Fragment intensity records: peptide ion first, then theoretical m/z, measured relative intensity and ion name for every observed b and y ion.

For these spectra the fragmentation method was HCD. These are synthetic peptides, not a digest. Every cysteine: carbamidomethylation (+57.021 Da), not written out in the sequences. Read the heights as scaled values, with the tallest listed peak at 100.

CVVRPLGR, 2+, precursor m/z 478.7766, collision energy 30
175.119 73 y1
232.140 10 y2
258.142 4 b4++
260.106 68 b2
345.224 3 y3
349.227 10 y6++
359.175 15 b3
442.277 100 y4
515.276 37 b4
725.413 4 b6
782.434 38 b7

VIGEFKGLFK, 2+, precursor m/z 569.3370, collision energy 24
147.113 7 y1
213.160 26 b2
270.181 3 b3
294.181 5 y2
399.224 3 b4
434.750 1 y7++
463.261 41 y8++
464.287 4 y4
519.803 33 y9++
592.382 2 y5
674.387 2 b6
739.450 10 y6
844.493 4 b8
868.493 3 y7
925.514 100 y8
991.561 6 b9
1038.598 3 y9

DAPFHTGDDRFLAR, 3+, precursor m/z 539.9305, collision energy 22
175.119 1 y1
187.071 12 b2
284.124 3 b3
331.708 7 y5++
389.222 100 y6++
431.193 1 b4
446.735 1 y7++
475.246 7 y8++
506.309 1 y4
525.770 17 y9++
556.741 1 b10++
568.251 3 b5
594.299 26 y10++
667.834 18 y11++
669.299 1 b6
716.360 60 y12++
722.336 1 b13++
726.321 2 b7
777.437 1 y6
841.348 25 b8
956.374 1 b9

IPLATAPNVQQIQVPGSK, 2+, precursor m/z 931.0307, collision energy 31
147.113 3 y1
211.144 22 b2
234.145 4 y2
291.166 3 y3
324.228 8 b3
388.219 100 y4
395.265 12 b4
487.287 11 y5
496.313 8 b5
567.350 14 b6
615.346 8 y6
647.859 9 y12++
683.378 3 y13++
728.430 6 y7
769.420 1 y15++
778.446 2 b8
856.489 5 y8
874.489 8 y17++
877.514 5 b9
984.547 6 y9
1005.573 3 b10
1083.616 2 y10
1133.631 6 b11
1197.659 2 y11
1246.715 3 b12
1294.711 47 y12
1365.749 10 y13
1374.774 2 b13
1466.796 10 y14
1473.842 5 b14
1537.833 5 y15
1650.917 4 y16

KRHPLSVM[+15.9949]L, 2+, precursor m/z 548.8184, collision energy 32
132.102 8 y1
279.137 100 y2
285.203 22 b2
316.703 12 b5++
360.219 22 b6++
378.206 12 y3
409.753 84 b7++
422.262 46 b3
465.238 6 y4
483.271 92 b8++
519.315 4 b4
632.399 72 b5
675.375 24 y6
719.431 26 b6
812.433 6 y7
818.500 80 b7
965.535 7 b8
968.535 7 y8

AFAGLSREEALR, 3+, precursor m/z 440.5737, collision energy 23
175.119 1 y1
219.113 11 b2
290.150 2 b3
347.171 1 b4
359.240 1 y3
387.217 1 y6++
430.733 3 y7++
460.255 1 b5
487.275 2 y8++
488.283 1 y4
515.786 25 y9++
547.287 1 b6
551.304 100 y10++
617.325 1 y5
624.838 8 y11++

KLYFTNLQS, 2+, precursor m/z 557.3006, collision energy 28
106.050 18 y1
234.108 34 y2
242.186 12 b2
327.186 2 b5++
347.193 6 y3
384.208 8 b6++
405.250 29 b3
440.750 24 b7++
461.235 3 y4
504.779 3 b8++
552.318 27 b4
562.283 3 y5
653.366 15 b5
709.352 2 y6
767.409 100 b6
872.415 1 y7
880.493 57 b7
1008.551 8 b8

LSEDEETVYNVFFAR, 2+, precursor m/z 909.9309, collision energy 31
175.119 13 y1
201.123 13 b2
246.156 11 y2
393.224 19 y3
445.193 6 b4
540.293 25 y4
574.235 6 b5
639.361 12 y5
703.278 3 b6
753.404 29 y6
804.326 3 b7
916.468 100 y7
1015.536 43 y8
1116.584 60 y9
1245.626 37 y10
1374.669 17 y11
1489.696 23 y12
1618.738 6 y13
1705.770 5 y14

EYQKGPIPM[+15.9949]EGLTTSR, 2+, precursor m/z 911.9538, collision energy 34
175.119 24 y1
262.151 13 y2
293.113 16 b2
363.199 12 y3
421.172 24 b3
464.246 15 y4
504.245 23 y9++
549.267 9 b4
577.330 5 y5
606.288 22 b5
634.352 47 y6
701.872 27 y13++
763.394 24 y7
765.901 7 y14++
781.382 9 b14++
816.425 11 b7
847.433 18 y15++
1007.483 100 y9
1120.567 6 y10
1217.620 35 y11
1274.641 72 y12
1402.736 15 y13

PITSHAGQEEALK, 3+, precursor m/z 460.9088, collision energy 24
147.113 13 y1
211.144 16 b2
260.197 3 y2
268.645 29 b5++
304.164 14 b6++
331.234 4 y3
332.674 5 b7++
396.704 4 b8++
423.222 5 y8++
491.751 24 y9++
525.746 13 b10++
535.267 11 y10++
536.283 5 b5
561.265 14 b11++
585.791 100 y11++
589.319 4 y5
642.333 57 y12++
717.378 5 y6
774.399 22 y7
845.436 15 y8